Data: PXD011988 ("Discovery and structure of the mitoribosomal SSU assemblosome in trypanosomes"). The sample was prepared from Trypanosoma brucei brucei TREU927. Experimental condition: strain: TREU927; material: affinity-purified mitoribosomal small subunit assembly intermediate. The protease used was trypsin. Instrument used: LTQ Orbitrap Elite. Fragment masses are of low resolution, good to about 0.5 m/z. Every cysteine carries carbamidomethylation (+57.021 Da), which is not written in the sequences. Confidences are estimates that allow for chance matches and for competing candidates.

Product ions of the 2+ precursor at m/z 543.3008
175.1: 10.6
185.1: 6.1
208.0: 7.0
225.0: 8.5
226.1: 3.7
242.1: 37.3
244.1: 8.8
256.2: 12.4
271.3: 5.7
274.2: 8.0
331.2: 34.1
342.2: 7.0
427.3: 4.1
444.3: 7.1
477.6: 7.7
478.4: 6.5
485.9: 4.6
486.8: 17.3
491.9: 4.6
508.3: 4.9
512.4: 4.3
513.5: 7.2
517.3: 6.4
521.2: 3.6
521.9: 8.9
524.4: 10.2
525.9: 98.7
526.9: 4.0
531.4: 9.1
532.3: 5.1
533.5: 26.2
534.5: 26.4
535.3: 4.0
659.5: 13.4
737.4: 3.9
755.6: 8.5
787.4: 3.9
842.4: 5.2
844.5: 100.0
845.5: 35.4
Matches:
#1 LQGQQSISPK (near certain)
Theoretical neutral mass: 1084.5877 Da
Share of listed intensity explained: 55%
Backbone bonds with an ion: 8 of 9
Measured neutral mass: 1084.587 Da
Stretches of unproven order: P9-K10
Marked peaks: 225.0 -> b2-NH3, 242.1 -> b2, 244.1 -> y2, 271.3 -> a3, 331.2 -> y3, 444.3 -> y4, 486.8 -> y9++, 531.4 -> y5, 534.5 -> p-H2O++, 659.5 -> y6, 737.4 -> b7-H2O, 755.6 -> b7, 787.4 -> y7, 842.4 -> b8, 844.5 -> y8, 845.5 -> y8 isotope